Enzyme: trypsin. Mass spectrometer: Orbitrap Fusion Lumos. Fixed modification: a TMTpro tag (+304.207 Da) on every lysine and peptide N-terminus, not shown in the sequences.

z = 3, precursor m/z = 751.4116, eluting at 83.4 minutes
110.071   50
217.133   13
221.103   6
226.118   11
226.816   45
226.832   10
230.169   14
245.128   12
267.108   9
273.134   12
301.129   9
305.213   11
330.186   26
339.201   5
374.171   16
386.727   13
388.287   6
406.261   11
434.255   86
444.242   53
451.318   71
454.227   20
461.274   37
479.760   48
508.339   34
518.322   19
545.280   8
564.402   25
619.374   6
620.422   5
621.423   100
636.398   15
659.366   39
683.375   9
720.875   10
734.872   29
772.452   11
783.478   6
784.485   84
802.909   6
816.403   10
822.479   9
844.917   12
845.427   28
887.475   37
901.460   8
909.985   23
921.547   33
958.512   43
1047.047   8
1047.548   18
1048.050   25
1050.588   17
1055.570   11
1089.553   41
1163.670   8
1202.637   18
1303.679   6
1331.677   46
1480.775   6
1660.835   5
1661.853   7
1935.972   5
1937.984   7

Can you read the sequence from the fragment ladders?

The precursor ion (m/z 751.4116, charge 3+) has a neutral mass of 2251.213 Da.

The y ions, taken from the C-terminus, build up from water plus a proton (19.018):
y1 451.318: +432.300 = K(+304.21)
y2 564.402: +113.084 = L/I
y3 621.423: +57.021 = G
y4 784.485: +163.062 = Y
y5 921.547: +137.062 = H
y6 1050.588: +129.041 = E
y7 1163.670: +113.082 = L/I
y ion 1480.775: +317.105 = a gap (could be M + W, in either order)
Last y -> MH+ (whole peptide): 771.45 = an unassigned stretch

b series, N-terminal end first, starting from the mass of a proton (1.007):
b1 434.255: +433.248 = E with the terminal +304.21
b3 659.366: +225.111 = a gap (could be P + Q, in either order)
b4 772.452: +113.086 = L/I
b5 887.475: +115.023 = D
b6 958.512: +71.037 = A
b7 1089.553: +131.041 = M
b8 1202.637: +113.084 = L/I
b9 1331.677: +129.040 = E

These singly charged ions give only part of the sequence: E(225.111 Da)LDAMLEHYGLK. Any L could be I.

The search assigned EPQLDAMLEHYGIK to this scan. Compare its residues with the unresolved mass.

- PQ: calculated 225.111, observed 225.111
The whole peptide comes to 2251.217 Da, against 2251.213 measured.

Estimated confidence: very strong, 99%
Assignments:
621.423,y_3
434.255,b_1
784.485,y_4
451.318,y_1
110.071,imm H
1331.677,b_9
958.512,b_6
1089.553,b_7
659.366,b_3
887.475,b_5
461.274,y_5^2+
921.547,y_5
734.872,b_10^2+
564.402,y_2
909.985,y_13^2+
454.227,internal PQLD
1202.637,b_8
1050.588,y_6
374.171,internal MLE
273.134,internal HY-CO
844.917,b_12^2+
305.213,intact tag
406.261,a_1
772.452,b_4
226.118,internal PQ
816.403,b_11^2+
267.108,internal EH
683.375,y_9^2+
301.129,internal HY
901.460,b_13^2+
1163.670,y_7
1303.679,a_9
1480.775,y_10
339.201,internal PQL